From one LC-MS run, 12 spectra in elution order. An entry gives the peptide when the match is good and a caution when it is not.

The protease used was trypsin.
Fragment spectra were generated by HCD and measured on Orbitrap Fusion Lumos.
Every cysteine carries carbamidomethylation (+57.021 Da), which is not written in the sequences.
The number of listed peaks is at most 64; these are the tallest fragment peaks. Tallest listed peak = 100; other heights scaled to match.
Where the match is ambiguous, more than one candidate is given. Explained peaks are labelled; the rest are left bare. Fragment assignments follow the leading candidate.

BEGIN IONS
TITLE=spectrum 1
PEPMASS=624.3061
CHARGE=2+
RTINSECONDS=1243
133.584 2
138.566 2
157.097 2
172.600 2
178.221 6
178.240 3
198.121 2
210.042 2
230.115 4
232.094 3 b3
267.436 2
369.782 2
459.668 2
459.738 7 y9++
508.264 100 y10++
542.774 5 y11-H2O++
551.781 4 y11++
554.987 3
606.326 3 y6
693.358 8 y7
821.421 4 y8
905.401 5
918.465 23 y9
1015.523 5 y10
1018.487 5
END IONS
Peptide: SGSPPQSSGSSIR via the M+1 peak
How sure: 99%
Runners-up: n/a

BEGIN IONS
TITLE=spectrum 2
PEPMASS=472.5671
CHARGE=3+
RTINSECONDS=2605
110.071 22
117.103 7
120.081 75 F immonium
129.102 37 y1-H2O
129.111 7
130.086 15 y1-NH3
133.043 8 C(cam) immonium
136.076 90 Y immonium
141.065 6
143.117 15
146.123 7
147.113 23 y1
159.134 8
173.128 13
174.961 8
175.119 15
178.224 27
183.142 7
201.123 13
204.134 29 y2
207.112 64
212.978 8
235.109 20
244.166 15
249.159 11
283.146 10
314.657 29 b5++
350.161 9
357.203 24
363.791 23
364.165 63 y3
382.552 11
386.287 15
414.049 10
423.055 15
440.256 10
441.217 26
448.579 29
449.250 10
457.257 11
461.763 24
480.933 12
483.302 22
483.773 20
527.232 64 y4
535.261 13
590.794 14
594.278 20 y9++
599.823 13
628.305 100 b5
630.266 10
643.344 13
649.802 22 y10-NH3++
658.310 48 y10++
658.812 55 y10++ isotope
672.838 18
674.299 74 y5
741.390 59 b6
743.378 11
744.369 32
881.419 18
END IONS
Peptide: VQREDIFYCGK via the M+1 peak
How sure: 99%
Runners-up: n/a

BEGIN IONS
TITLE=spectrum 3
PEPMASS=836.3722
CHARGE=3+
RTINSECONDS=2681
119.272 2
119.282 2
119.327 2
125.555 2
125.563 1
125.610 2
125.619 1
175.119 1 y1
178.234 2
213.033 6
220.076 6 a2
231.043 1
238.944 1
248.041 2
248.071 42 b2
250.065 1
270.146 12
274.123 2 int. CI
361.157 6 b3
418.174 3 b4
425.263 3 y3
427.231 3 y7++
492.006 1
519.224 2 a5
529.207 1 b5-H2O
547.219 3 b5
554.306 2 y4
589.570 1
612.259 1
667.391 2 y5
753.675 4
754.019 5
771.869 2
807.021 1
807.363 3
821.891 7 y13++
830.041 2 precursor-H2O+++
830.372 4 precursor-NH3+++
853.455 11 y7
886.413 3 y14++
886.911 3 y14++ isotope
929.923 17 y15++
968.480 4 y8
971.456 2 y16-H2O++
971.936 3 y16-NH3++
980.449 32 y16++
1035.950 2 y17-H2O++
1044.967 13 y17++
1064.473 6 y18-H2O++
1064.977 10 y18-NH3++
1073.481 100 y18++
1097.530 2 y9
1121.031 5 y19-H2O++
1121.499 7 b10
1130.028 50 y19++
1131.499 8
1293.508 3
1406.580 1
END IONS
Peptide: SCIGETSETRQCEDGELEHLR via the M+1 peak
How sure: 99%
Runners-up: n/a

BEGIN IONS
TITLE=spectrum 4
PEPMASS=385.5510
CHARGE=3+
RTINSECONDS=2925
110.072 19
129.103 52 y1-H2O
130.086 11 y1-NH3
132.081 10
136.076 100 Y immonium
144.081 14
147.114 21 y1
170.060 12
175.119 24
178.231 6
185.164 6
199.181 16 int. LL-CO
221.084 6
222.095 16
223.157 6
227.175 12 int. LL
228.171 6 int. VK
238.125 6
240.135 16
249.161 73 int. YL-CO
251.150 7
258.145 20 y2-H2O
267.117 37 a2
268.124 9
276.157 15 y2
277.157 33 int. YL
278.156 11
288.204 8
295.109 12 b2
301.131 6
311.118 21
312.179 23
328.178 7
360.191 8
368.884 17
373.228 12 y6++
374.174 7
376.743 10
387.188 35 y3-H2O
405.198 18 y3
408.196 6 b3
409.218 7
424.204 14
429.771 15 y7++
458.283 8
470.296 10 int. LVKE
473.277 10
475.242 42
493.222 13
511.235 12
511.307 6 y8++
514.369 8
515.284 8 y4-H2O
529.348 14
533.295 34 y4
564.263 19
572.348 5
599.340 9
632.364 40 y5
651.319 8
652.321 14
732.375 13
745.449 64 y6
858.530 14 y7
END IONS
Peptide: MYLLVKEEK via the M+2 peak
How sure: 99%
Runners-up: n/a

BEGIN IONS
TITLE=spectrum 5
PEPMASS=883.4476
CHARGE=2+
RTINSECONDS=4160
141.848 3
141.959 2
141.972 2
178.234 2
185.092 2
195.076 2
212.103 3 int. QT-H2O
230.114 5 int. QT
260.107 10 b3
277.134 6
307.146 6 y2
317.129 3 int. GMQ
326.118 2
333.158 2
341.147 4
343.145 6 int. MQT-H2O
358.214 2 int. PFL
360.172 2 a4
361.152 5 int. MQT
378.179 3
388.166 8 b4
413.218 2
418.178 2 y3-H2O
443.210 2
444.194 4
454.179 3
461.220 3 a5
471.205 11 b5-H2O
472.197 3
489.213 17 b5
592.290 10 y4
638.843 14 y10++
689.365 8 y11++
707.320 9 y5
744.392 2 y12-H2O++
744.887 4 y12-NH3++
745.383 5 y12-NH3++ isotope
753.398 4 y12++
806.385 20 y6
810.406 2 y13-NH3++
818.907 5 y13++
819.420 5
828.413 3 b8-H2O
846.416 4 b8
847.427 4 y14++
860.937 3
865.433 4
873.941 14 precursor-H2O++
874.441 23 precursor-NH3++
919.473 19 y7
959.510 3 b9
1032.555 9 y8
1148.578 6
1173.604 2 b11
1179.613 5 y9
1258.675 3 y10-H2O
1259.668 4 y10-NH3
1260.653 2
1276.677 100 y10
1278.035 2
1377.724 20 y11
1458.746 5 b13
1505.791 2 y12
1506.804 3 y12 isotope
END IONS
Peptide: AGMQTPFLIVDRECK via the M+1 peak
How sure: 99%
Runners-up: n/a

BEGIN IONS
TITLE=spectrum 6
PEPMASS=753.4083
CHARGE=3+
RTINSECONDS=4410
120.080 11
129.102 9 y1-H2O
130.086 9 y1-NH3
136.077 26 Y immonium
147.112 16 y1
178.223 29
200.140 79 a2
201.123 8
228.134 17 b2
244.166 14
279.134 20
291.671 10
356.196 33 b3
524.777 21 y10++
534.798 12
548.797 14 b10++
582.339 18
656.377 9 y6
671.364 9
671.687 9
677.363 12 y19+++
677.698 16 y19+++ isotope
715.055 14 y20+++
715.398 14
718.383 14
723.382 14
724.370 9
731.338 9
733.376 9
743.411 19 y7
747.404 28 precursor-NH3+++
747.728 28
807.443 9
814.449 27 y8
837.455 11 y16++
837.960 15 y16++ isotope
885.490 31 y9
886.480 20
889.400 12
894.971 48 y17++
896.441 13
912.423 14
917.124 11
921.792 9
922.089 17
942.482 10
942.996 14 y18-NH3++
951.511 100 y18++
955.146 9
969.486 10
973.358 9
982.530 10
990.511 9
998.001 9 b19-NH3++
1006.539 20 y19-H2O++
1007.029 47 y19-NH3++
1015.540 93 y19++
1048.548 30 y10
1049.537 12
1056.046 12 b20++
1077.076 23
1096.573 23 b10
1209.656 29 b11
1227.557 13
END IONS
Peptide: NLQLDADRGLLYAASHSSVVK via the M+1 peak
How sure: 99%
Runners-up: n/a

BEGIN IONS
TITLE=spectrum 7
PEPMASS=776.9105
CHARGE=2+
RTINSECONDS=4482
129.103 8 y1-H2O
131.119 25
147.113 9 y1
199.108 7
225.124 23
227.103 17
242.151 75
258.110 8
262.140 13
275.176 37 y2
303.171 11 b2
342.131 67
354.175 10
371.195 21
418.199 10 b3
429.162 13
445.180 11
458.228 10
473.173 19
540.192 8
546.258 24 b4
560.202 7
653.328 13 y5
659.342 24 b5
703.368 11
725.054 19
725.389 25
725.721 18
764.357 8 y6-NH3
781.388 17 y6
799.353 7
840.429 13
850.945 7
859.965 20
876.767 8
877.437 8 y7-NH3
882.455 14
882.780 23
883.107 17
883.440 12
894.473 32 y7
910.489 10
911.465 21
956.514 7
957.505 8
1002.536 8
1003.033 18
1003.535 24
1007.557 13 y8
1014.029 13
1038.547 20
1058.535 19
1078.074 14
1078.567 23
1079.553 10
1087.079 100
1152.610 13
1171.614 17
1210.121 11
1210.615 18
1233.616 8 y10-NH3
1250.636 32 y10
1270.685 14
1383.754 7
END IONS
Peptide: (+26.02)-LYDQLLQSYQQK
How sure: 85%
Runners-up: n/a

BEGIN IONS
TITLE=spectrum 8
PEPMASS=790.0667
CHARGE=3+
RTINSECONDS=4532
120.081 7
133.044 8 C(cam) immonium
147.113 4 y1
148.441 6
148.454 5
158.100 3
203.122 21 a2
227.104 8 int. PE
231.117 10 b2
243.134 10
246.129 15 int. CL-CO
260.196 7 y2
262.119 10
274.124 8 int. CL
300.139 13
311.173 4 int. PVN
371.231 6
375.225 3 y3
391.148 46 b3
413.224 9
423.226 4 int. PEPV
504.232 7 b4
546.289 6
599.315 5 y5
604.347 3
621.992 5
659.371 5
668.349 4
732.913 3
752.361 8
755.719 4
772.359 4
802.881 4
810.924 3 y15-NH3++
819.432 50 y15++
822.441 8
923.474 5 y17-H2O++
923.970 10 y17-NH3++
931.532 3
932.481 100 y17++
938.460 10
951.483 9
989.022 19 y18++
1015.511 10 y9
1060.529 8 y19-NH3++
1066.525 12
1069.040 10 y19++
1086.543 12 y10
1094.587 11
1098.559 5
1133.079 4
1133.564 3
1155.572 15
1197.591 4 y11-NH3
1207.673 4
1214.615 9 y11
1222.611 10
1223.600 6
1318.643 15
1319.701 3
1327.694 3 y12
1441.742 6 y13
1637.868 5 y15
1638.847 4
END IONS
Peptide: MVCLPEPVNLQASETVSHDLK via the M+1 peak
How sure: 99%
Runners-up: n/a

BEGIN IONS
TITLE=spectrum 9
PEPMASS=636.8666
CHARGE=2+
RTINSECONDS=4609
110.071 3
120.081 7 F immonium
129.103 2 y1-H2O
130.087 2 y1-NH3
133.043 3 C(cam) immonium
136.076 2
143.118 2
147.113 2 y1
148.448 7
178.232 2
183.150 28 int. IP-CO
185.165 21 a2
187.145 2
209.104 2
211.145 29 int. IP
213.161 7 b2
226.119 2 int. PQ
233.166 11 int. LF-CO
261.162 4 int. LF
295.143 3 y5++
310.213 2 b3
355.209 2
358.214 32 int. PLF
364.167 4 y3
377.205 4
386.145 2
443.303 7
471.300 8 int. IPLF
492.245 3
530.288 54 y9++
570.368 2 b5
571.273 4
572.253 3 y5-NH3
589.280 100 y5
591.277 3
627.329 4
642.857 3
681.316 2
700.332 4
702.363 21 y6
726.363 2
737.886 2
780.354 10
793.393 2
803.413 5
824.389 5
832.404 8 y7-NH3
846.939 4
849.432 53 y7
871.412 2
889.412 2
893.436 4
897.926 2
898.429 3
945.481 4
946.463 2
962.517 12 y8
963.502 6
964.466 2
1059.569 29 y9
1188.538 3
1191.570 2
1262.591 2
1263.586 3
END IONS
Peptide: VIPLFIPQCGK via the M+1 peak
How sure: 99%
Runners-up: n/a

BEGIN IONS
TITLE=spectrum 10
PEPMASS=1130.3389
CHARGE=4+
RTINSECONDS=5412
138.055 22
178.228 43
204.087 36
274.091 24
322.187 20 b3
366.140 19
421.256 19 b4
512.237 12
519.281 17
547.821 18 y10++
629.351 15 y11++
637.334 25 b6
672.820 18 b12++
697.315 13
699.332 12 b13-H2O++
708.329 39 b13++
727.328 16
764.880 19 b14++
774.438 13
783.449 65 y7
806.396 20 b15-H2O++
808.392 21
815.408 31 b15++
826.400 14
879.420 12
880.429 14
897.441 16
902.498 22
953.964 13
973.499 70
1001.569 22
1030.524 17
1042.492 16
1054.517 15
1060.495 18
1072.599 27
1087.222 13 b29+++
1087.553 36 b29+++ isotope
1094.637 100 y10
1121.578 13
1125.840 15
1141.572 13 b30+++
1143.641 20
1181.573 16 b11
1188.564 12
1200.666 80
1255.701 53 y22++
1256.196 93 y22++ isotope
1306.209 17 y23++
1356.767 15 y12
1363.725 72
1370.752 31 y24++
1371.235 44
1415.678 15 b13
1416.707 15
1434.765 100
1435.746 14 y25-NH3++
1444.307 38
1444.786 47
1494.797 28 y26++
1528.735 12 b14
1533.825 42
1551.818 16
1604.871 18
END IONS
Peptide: LAHVSEPSTCVYALTFETPLVCHPHSLLVYPTLPAALQQR via the M+2 peak
How sure: 90%
Runners-up: n/a

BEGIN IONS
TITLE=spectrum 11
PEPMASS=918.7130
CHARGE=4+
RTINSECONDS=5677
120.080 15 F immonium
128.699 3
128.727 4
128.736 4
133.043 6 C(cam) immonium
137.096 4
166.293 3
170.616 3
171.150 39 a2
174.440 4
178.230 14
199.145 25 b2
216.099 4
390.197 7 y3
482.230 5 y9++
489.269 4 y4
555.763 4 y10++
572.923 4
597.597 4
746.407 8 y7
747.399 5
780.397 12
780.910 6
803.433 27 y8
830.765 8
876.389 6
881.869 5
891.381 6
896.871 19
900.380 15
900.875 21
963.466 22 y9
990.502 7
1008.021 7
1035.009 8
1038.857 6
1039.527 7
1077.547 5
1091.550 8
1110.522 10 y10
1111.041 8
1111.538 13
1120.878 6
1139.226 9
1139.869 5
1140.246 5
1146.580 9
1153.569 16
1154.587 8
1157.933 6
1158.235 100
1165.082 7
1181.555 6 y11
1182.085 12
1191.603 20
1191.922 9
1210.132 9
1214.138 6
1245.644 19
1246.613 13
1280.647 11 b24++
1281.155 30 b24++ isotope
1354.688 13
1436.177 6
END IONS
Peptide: VVGGEDAERGQFPWQVLLHGEIAAFCGGSIVNEK via the M+2 peak
How sure: 50%
Runners-up: VVGGEDAERGQFPWQ(+0.98)VLLHGEIAAFCGGSIVNEK via the M+1 peak, 5%
The 1 Da shift has two readings: isotope or deamidation.

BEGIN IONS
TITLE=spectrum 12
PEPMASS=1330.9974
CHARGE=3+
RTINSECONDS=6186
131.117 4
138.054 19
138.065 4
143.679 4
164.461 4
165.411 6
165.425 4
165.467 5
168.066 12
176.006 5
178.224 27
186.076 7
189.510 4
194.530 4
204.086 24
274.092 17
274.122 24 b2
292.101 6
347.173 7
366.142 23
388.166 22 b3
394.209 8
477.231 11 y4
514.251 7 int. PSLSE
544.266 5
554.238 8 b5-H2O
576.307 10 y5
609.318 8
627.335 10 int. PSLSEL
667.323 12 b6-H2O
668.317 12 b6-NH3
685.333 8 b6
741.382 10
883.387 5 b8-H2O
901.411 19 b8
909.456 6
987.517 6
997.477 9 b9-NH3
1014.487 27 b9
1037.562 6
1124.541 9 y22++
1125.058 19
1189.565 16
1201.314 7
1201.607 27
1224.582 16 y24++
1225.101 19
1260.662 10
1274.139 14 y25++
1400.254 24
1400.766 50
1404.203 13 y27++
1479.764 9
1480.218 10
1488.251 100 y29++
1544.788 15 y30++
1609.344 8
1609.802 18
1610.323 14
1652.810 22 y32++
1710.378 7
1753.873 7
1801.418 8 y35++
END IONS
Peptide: LCNPSLSELPAFLVAEGGLNSGFMIAHCTAAALVSENK via the M+2 peak
How sure: 90%
Runners-up: n/a